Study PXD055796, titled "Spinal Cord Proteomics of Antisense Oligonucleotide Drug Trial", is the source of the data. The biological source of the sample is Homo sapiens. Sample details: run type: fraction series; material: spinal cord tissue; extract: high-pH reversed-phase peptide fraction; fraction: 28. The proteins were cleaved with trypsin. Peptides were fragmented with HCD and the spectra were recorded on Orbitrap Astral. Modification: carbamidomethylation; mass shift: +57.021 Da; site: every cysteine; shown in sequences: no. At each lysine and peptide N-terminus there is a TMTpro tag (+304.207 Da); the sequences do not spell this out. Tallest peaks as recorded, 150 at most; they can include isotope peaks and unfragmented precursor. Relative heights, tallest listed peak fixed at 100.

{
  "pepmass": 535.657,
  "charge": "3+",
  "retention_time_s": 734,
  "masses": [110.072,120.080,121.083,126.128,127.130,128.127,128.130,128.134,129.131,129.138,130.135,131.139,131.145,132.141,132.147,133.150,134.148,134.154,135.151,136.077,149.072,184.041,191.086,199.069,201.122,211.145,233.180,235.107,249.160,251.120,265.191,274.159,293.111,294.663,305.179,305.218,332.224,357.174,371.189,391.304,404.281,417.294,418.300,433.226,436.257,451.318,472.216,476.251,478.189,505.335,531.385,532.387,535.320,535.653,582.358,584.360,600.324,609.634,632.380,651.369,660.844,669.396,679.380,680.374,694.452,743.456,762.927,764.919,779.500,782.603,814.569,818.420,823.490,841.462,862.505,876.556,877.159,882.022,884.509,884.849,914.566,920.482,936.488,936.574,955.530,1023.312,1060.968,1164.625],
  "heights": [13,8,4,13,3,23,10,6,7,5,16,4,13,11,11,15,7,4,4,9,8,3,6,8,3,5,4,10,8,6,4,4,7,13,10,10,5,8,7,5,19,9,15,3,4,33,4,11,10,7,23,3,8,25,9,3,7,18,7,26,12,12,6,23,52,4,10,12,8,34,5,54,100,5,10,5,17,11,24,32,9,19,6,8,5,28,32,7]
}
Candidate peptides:
- ILYELSMK | firm, 99%
Molecular formula: C62[13C]14H127N11[15N]4O19S | Calculated mass: 1603.9504 Da | Cleavages seen: 7 of 7 | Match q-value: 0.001 | From protein: Peroxisomal sarcosine oxidase (PIPOX, Q9P0Z9) | Location: 360-367
Fragment annotation: 823.490: b4, 694.452: b3, 451.318: y1, 128.127: reporter, 531.385: b2, 130.135: reporter, 133.150: reporter, 418.300: b1, 131.145: reporter, 126.128: reporter, 669.396: y3, 132.147: reporter, 132.141: reporter, 305.218: tag ion, 128.130: reporter, 582.358: y2, 136.077: Imm-Y, 936.574: b5, 129.131: reporter, 134.148: reporter, 128.134: reporter, 129.138: reporter, 135.151: reporter, 134.154: reporter, 131.139: reporter, 532.387: b2 M+1, 127.130: reporter